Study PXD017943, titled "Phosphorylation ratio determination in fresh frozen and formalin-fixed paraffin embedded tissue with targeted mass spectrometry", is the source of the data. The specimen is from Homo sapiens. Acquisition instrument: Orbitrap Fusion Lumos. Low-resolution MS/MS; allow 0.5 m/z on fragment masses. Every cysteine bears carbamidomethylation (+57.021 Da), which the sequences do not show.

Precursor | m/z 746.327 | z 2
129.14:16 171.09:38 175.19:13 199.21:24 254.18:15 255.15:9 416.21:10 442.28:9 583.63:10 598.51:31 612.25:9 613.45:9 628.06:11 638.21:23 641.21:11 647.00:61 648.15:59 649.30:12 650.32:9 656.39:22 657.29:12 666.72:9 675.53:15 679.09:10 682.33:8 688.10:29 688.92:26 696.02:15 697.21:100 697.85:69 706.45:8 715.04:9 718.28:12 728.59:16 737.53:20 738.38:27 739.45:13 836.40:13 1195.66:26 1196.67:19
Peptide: TPPSSGEPPKS[Phospho]GDR
Chance of being right: 99%
Mods: phosphorylation on S11 | Formula: C58H95N18O26P | Explained intensity: 46% | Cleavages seen: 4 of 13 | Measured neutral mass: 1490.639 Da
Ion assignments:
- a2, 171.09
- y1, 175.19
- b2, 199.21
- y4-H3PO4, 416.21
- a5, 442.28
- y12-H3PO4++, 598.51
- y13-H3PO4++, 647.00
- b7, 656.39
- b7 13C, 657.29
- y13++, 696.02
- p-H3PO4++, 697.21
- p-H2O++, 737.53
- y7, 836.40
- y12-H3PO4, 1195.66